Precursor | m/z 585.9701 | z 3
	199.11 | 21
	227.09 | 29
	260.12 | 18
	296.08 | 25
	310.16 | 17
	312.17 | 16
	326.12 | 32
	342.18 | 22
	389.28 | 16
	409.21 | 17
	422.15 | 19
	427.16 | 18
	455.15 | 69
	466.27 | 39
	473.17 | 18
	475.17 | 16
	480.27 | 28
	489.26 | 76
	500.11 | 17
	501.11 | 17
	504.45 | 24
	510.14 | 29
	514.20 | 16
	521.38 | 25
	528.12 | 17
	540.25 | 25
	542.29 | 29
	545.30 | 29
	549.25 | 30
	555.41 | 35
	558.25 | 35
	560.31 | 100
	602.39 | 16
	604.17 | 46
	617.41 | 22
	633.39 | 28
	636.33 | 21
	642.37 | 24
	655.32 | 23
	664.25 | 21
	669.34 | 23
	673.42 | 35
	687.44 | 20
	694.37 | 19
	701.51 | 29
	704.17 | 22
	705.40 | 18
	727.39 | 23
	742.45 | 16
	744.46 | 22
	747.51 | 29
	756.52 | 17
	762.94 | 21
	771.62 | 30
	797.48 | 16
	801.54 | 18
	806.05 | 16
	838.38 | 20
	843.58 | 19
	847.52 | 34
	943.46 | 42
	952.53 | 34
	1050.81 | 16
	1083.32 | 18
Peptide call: EDLDMPPDVALATQIK (confidence 99%)
Theoretical neutral mass: 1754.8761 Da
Explained intensity: 34%
Cleavages seen: 10 of 15
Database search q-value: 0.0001
Taxon: Leishmania donovani
Precursor neutral mass: 1754.888 Da
Residues whose order the peaks leave open: E1-D2, L3-D4, T13-Q14, I15-K16
Ion assignments: y2 (260.12) | y4 (489.26) | y5 (560.31) | y6 (673.42) | y7 (744.46) | y8 (843.58) | y8++ (422.15) | y9++ (480.27) | y12++ (642.37) | y14++ (756.52) | b4 (473.17) | b5 (604.17) | y7-NH3 (727.39) | b2-H2O (227.09) | b4-H2O (455.15) | b10++ or y5-H2O (542.29)

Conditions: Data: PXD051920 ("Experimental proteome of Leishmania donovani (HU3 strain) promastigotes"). Organism(s): Leishmania donovani. Recorded for this sample: strain: HU3; material: promastigote cells; time: mid-logarithmic growth phase; medium: RPMI with 10% fetal bovine serum and hemin. Protease for the digest: trypsin. Instrument: LTQ Orbitrap Velos. Fragment m/z values are accurate only to about 0.5.